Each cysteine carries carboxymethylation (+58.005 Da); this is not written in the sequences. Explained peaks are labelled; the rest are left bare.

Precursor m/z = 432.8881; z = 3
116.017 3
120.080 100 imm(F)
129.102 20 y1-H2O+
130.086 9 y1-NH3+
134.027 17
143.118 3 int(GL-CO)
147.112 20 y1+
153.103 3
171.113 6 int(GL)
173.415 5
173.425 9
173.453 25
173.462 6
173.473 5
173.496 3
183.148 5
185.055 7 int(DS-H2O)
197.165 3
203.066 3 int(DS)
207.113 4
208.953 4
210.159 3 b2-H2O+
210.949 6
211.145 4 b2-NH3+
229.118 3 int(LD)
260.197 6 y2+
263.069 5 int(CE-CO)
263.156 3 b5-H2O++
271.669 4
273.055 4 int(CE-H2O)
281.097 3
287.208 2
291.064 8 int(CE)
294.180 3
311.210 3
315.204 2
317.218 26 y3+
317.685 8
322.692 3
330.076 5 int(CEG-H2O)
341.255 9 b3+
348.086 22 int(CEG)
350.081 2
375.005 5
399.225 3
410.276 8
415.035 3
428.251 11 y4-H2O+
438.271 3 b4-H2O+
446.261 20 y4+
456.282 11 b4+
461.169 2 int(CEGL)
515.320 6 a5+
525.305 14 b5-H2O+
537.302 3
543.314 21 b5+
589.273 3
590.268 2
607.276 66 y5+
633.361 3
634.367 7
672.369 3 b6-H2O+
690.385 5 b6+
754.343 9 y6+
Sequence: KVLDSFCEGLK
Reliability: 0.99
Chemical formula: C57H93N13O19S
Monoisotopic mass: 1295.6431 Da
Explained intensity: 72%
Bonds covered: 8 of 10
Source protein: Hemoglobin fetal subunit beta (P02081)
Residues: 65-75
Measured neutral mass: 1295.642 Da

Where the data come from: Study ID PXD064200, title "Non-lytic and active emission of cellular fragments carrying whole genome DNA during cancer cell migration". Organism(s): Mus musculus. The study characterises large non-lytic cellular fragments, termed motile vesicles (MoVes), released by migrating cancer cells, and asks whether they carry genomic DNA and distinct proteins. Vesicle proteins isolated from the conditioned medium of mouse 4T1 breast cancer cells were profiled by LC-MS/MS. Only one run is deposited here, so no comparisons are supported. The proteins underwent trypsin digestion. Run on Orbitrap Fusion.